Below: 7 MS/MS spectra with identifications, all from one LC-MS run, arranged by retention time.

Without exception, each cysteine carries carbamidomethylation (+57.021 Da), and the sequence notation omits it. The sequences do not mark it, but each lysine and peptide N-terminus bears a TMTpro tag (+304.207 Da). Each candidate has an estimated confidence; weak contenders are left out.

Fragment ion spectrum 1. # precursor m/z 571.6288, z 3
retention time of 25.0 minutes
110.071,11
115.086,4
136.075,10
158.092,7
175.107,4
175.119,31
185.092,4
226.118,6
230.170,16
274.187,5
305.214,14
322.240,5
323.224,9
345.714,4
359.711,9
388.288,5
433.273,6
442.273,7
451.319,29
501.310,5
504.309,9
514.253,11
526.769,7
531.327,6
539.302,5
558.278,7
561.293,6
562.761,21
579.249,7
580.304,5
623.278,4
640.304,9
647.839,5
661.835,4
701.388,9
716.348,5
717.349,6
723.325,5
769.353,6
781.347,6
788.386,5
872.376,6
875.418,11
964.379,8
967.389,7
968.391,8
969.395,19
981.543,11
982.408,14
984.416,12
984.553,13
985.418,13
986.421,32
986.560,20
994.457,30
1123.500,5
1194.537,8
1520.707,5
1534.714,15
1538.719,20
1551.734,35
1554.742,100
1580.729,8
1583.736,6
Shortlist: {"GRAEPQESYSQR at M+1": "confident, 99%"}
Assigned peaks: immonium Y at 136.075 | y_1-NH3 at 158.092 | y_1 at 175.119 | cleaved tag at 305.214 | b_4++ at 359.711 | b_2-NH3 at 501.310 | b_8++ at 580.304 | y_5-NH3 at 623.278 | y_5 at 640.304 | b_9++ at 661.835 | b_4-NH3 at 701.388 | y_6 at 769.353 | y_8 at 994.457 | y_9 at 1123.500 | y_10 at 1194.537

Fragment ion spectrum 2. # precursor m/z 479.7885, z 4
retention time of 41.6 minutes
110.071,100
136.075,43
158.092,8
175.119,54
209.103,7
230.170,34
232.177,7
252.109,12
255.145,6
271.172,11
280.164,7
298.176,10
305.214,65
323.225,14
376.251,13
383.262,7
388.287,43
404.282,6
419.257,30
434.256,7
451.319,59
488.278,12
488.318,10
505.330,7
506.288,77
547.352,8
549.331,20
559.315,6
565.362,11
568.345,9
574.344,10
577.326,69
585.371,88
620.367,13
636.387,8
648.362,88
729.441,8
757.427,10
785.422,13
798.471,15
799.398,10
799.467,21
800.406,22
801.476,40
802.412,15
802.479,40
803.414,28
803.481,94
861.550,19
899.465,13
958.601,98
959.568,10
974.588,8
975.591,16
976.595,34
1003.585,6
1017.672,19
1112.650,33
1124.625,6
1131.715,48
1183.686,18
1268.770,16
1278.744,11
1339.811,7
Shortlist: {"NSAAHNKPSLIR": "confident, 99%"}
Assigned peaks: immonium H at 110.071 | y_1-NH3 at 158.092 | y_1 at 175.119 | internal-AH at 209.103 | internal-HN at 252.109 | internal-PSL-H2O at 280.164 | internal-PSL at 298.176 | cleaved tag at 305.214 | b_1 at 419.257 | b_2-H2O at 488.278 | y_4 at 488.318 | b_2 at 506.288 | internal-NK at 547.352 | a_3 at 549.331 | b_3-H2O at 559.315 | y_5-NH3 at 568.345 | b_3 at 577.326 | y_5 at 585.371 | a_4 at 620.367 | b_4 at 648.362 | a_5 at 757.427 | b_5 at 785.422 | b_6 at 899.465 | y_6 at 1017.672 | y_7 at 1131.715 | y_8 at 1268.770 | y_9 at 1339.811

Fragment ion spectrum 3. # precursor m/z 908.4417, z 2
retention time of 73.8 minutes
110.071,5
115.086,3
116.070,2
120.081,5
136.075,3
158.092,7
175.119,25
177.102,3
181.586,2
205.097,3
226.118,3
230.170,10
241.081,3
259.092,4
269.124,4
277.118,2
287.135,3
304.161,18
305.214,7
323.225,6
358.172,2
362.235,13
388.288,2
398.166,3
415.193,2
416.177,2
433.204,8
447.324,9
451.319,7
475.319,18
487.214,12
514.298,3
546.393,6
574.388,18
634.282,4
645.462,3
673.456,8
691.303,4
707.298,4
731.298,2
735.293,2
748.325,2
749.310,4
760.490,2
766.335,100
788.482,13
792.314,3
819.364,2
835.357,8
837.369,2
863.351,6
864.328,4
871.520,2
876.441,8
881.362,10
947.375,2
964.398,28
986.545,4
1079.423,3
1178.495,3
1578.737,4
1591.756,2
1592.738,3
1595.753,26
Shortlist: {"GLVVDM[Oxidation]N[Deamidated]GFEEER": "confident, 99%"}
Assigned peaks: immonium F at 120.081 | y_1-NH3 at 158.092 | y_1 at 175.119 | internal-GF-CO at 177.102 | internal-GF at 205.097 | internal-EE-H2O at 241.081 | internal-EE at 259.092 | internal-FE at 277.118 | y_2-NH3 at 287.135 | y_2 at 304.161 | cleaved tag at 305.214 | b_1 at 362.235 | y_3-H2O at 415.193 | y_3-NH3 at 416.177 | y_3 at 433.204 | a_2 at 447.324 | b_2 at 475.319 | a_3 at 546.393 | b_3 at 574.388 | a_4 at 645.462 | b_4 at 673.456 | y_5-H2O at 691.303 | y_6-H2O at 748.325 | y_6-NH3 at 749.310 | a_5 at 760.490 | y_6 at 766.335 | b_5 at 788.482 | y_7-H2O at 863.351 | y_7-NH3 at 864.328 | b_6-CH4SO at 871.520 | prec-CH4SO++ at 876.441 | y_7 at 881.362 | y_8-CH4SO at 964.398 | b_7-CH4SO at 986.545 | y_9-CH4SO at 1079.423 | y_10-CH4SO at 1178.495

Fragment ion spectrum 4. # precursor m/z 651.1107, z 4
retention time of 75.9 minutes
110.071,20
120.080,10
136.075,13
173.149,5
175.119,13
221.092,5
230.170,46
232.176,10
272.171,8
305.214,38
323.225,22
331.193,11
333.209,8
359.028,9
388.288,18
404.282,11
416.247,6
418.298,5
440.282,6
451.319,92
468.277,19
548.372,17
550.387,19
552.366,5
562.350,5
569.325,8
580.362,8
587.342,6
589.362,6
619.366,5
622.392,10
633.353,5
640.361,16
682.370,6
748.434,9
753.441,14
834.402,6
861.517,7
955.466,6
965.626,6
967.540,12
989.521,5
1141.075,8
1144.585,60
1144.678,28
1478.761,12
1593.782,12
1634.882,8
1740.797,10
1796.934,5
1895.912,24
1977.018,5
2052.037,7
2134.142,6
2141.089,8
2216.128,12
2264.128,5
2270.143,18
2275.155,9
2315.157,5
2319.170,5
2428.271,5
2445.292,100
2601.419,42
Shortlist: {"YTALVDQEEKEDVK plus a sodium ion in place of a proton (+21.982 Da), site not determined": "probable, 90%"}
Assigned peaks: immonium Y at 136.075 | cleaved tag at 305.214 | y_3++ at 333.209 | a_1 at 440.282 | y_1 at 451.319 | b_1 at 468.277 | y_2 at 550.387 | b_2 at 569.325 | b_3 at 640.361 | b_4 at 753.441 | b_6 at 967.540 | y_8 at 1634.882 | b_12 at 2052.037 | y_13 at 2134.142 | prec at 2601.419

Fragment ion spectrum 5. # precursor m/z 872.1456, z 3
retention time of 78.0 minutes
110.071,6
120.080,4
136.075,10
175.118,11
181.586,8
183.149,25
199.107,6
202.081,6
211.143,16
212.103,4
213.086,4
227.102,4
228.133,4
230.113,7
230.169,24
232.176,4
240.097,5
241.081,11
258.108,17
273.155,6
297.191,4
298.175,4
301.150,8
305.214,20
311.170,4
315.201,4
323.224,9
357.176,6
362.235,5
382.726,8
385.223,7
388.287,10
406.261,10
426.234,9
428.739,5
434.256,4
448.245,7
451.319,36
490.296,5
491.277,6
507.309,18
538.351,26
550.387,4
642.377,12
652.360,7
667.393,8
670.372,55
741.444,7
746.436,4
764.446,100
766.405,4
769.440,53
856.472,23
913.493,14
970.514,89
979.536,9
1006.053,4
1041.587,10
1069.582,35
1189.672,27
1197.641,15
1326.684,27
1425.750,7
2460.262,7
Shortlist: {"TTYVSGGVQEVPLSQPESK": "confident, 99%"}
Assigned peaks: immonium Y at 136.075 | internal-PL-CO at 183.149 | internal-PE-CO at 199.107 | internal-SGG at 202.081 | internal-PL at 211.143 | internal-PE at 227.102 | internal-VQ at 228.133 | internal-QE-CO at 230.113 | internal-QE-H2O at 240.097 | internal-QE at 258.108 | internal-PLS at 298.175 | internal-VSGG at 301.150 | cleaved tag at 305.214 | internal-VQE at 357.176 | y_4++ at 382.726 | b_1 at 406.261 | internal-PLSQ at 426.234 | y_1 at 451.319 | b_2 at 507.309 | y_2 at 538.351 | a_3 at 642.377 | b_3-H2O at 652.360 | y_3 at 667.393 | b_3 at 670.372 | a_4 at 741.444 | y_4-H2O at 746.436 | y_4 at 764.446 | b_4 at 769.440 | b_5 at 856.472 | b_6 at 913.493 | b_7 at 970.514 | y_6 at 979.536 | a_8 at 1041.587 | b_8 at 1069.582 | y_8 at 1189.672 | b_9 at 1197.641 | b_10 at 1326.684 | b_11 at 1425.750

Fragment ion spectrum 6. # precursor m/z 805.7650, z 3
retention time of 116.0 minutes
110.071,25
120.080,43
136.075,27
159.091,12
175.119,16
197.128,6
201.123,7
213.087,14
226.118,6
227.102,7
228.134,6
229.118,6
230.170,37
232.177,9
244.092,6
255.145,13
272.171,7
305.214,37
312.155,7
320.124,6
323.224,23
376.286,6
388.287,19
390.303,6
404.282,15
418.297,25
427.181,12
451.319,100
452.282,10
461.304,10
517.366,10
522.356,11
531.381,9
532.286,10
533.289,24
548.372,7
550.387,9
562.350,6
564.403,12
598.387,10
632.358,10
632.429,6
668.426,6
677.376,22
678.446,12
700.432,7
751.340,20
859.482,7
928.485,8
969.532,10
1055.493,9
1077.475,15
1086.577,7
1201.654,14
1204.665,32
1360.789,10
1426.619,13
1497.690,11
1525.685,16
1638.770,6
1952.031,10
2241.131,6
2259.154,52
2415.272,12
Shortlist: {"FSNTGEDWYVLVGVAK and a sodium ion in place of a proton (+21.982 Da), position not fixed by the fragments": "probable, 90%"}
Assigned peaks: immonium F at 120.080 | immonium Y at 136.075 | immonium W at 159.091 | internal-GVA at 228.134 | cleaved tag at 305.214 | y_1 at 451.319 | b_1 at 452.282 | y_2 at 522.356 | y_4 at 678.446 | b_7 at 1077.475 | b_9 at 1426.619 | a_10 at 1497.690 | b_10 at 1525.685 | b_11 at 1638.770 | prec at 2415.272

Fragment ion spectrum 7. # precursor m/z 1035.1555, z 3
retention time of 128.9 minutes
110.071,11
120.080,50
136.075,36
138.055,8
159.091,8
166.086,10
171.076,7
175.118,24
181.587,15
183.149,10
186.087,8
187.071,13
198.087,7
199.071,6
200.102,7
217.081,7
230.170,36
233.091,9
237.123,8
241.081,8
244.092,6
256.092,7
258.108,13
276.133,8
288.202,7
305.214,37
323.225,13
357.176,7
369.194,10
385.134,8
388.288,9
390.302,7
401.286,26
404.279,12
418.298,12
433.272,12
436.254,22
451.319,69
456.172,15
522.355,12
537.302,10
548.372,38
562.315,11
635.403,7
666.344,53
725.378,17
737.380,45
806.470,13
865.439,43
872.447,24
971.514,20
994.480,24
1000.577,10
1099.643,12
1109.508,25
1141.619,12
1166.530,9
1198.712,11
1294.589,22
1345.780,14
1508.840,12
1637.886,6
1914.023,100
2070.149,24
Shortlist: {"MTEAQEDGQSTSELIGQFGVGFYSAF": "probable, 90%"}
Assigned peaks: immonium F at 120.080 | immonium Y at 136.075 | y_1 at 166.086 | y_2 at 237.123 | cleaved tag at 305.214 | b_1 at 436.254 | b_2 at 537.302 | b_3 at 666.344 | b_4 at 737.380 | b_5 at 865.439 | b_6 at 994.480 | b_7 at 1109.508 | b_8 at 1166.530 | b_9 at 1294.589

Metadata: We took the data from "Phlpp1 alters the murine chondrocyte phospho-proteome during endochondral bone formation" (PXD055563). Source organism: Mus musculus. Sample conditions: material: chondrocytes; extract: total protein (unenriched); fraction: 01. The proteins were cleaved with trypsin. These spectra were measured on Orbitrap Fusion Lumos.